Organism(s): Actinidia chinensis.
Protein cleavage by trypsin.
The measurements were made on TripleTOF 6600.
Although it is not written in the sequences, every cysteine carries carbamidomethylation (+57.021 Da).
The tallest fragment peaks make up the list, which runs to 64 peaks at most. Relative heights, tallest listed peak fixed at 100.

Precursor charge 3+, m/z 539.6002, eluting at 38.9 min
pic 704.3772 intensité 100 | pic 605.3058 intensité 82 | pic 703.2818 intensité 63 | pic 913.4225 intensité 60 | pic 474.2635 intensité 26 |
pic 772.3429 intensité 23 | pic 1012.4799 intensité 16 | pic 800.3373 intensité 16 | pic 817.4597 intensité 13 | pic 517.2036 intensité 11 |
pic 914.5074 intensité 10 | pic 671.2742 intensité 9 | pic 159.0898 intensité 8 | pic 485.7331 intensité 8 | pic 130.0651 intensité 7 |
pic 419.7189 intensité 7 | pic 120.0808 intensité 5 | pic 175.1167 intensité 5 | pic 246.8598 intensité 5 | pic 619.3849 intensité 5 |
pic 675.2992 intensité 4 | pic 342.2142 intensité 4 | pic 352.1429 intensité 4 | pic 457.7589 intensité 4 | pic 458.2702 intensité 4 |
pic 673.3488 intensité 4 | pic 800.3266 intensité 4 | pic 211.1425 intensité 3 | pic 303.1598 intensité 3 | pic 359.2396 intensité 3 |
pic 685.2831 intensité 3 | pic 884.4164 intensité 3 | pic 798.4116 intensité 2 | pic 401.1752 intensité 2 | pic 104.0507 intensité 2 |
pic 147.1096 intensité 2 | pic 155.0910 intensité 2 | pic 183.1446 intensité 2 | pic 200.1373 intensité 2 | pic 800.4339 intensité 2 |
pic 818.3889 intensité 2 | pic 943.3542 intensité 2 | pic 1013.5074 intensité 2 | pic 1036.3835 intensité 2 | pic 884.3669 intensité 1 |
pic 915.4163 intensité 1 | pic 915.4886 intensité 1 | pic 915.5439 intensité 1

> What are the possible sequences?
SHEYWPLVMDIAR [0.98]

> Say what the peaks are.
[(175.1167, "y1"), (359.2396, "y3"), (474.2635, "y4"), (605.3058, "y5"), (303.1598, "y5++"), (704.3772, "y6"), (817.4597, "y7"), (914.5074, "y8"), (457.7589, "y8++"), (517.2036, "b4"), (703.2818, "b5"), (352.1429, "b5++"), (800.3373, "b6"), (913.4225, "b7"), (1012.4799, "b8"), (342.2142, "y3-NH3"), (800.4339, "y7-NH3"), (685.2831, "b5-H2O"), (772.3429, "a6"), (211.1425, "int(PL)"), (104.0507, "imm. M"), (159.0898, "imm. W")]

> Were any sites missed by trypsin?
Missed cleavages: none.

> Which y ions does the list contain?
y1, y3, y4, y5, y6, y7 and y8.